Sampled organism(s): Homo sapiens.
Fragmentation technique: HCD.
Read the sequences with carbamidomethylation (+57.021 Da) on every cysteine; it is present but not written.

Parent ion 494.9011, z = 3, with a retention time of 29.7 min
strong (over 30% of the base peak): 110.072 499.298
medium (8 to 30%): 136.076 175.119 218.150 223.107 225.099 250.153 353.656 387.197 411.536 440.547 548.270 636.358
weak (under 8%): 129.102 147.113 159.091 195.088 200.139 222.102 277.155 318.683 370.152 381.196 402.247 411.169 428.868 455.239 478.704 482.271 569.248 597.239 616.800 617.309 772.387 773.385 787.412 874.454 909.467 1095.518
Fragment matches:
175.119 → y1
402.247 → y3
499.298 → y4
250.153 → y4(2+)
636.358 → y5
318.683 → y5(2+)
909.467 → y7
455.239 → y7(2+)
548.270 → y9(2+)
616.800 → y10(2+)
411.536 → y10(3+)
440.547 → y11(3+)
482.271 → y4-NH3
370.152 → b3-H2O
223.107 → a2
195.088 → int(HG)
225.099 → int(SH)
110.072 → imm H
136.076 → imm Y
159.091 → imm W
Peptide call: YSHGESWHPNLR
Assignment confidence: 99%
Chemical formula: C66H91N21O19 | Precursor mass error: +1.0 ppm | Share of listed intensity explained: 72% | From protein: Chordin-like protein 1 (CHRDL1, Q9BU40) | Location: 267-278 | Taxon: Homo sapiens | Residues the ladder does not order: G4-E5, S6-W7, N10-L11